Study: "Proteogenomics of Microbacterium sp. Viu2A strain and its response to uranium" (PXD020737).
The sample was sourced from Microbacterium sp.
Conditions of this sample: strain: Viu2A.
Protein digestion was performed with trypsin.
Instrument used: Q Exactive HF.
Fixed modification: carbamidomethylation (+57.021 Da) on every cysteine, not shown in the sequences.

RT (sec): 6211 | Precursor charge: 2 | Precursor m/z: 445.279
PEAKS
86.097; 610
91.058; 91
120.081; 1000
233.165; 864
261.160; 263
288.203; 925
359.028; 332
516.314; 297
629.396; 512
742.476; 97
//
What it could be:
#1 FLLLDLR [0.99]
Mods: none
Intensity explained: 92%
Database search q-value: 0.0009
Annotated peaks:
F immonium 120.081
y2 288.203
a2 233.165
L/I immonium 86.097
y5 629.396
y4 516.314
b2 261.160
y6 742.476